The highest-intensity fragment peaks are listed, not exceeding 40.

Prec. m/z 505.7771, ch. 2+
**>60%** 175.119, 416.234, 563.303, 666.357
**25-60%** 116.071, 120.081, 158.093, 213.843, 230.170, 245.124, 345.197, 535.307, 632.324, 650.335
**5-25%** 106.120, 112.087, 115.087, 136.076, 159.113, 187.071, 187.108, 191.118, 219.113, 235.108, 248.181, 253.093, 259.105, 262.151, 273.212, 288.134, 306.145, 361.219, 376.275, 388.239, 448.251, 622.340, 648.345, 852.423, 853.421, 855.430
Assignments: R-NH3 immonium 112.087; F immonium 120.081; y1-NH3 158.093; internal SV-CO 159.113; y1 175.119; internal SV 187.108; internal AF-CO 191.118; internal AF 219.113; tag ion 230.170; internal FS 235.108; y2-NH3 245.124; y2 262.151; internal AFS-H2O 288.134; internal AFS 306.145; b1 345.197; y3 361.219; a2 388.239; b2 416.234; y4 448.251; a3 535.307; b3 563.303; a4 622.340; b4-H2O 632.324; y6-H2O 648.345; b4 650.335; y6 666.357
Candidate peptides:
1) (tmt)-DAFSVSR (prob. 99%)
Mods: a TMT 6/10/11-plex tag on the N-terminus
Elemental formula: C41[13C]4H72N11[15N]O14
Intensity explained: 81%
Protein: Protein mahjong (mahj, Q9W2F2)
Organism: Drosophila melanogaster
Measured neutral mass: 1009.540 Da
Stretches of unproven order: none

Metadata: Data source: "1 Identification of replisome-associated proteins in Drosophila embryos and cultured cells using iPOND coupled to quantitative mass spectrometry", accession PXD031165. Sample organism: Drosophila melanogaster. Recorded for this sample: material: whole embryos; time: 3-5 h after egg laying (post-MZT); extract: iPOND streptavidin pull-down of EdU-labelled nascent chromatin; multiplexed conditions: EdU pulse and thymidine chase replicates. Peptides were produced with trypsin as the protease. Acquired with HCD fragmentation.